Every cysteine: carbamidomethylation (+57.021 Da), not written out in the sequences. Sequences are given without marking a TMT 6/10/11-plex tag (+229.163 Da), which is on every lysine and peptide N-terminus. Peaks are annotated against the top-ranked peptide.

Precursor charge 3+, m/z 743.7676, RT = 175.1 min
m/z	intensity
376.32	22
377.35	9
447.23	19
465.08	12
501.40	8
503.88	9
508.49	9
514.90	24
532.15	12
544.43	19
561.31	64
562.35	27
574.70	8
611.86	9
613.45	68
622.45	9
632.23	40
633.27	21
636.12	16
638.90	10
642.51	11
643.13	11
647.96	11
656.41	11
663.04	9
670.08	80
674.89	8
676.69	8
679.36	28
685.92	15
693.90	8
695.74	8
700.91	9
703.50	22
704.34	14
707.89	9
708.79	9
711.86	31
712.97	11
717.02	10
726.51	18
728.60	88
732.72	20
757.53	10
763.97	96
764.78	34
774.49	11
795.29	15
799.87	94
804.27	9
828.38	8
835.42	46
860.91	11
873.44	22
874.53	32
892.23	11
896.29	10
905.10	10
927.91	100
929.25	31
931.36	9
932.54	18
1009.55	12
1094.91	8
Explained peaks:
m/z 376.32: y1
m/z 447.23: y2
m/z 561.31: y3
m/z 632.23: y4
m/z 703.50: y5
m/z 774.49: y6
m/z 873.44: y7
m/z 929.25: b7
m/z 622.45: b10^2+
m/z 728.60: b12^2+
m/z 763.97: b13^2+
m/z 799.87: b14^2+
m/z 835.42: b15^2+
m/z 892.23: b16^2+
m/z 927.91: b17^2+
m/z 613.45: b10-18^2+
m/z 670.08: b11-18^2+
m/z 562.35: y3 iso1
m/z 633.27: y4 iso1
Candidate: IGSLEEAVQSIVAAANAK
ID confidence: high
PTMs: only the fixed ones
Molecular formula: C92[13C]8H171N23[15N]2O31
Bond coverage: 9 of 17
Protein: TRAF-type domain-containing protein (PAPYR_632, A0ABQ8UVN3)
Taxon: Paratrimastix pyriformis
Precursor neutral mass: 2228.281 Da
Order not shown by the fragments: I1-A7, V8-S10

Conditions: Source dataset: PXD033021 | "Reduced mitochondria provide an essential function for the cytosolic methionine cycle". The sample comes from Paratrimastix pyriformis. The sample: material: cells; tmt channels: differential centrifugation subcellular fractions (LOPIT). The protease used was trypsin. Acquired on Orbitrap Fusion with CID. The fragment scans are low resolution (about ±0.5 m/z).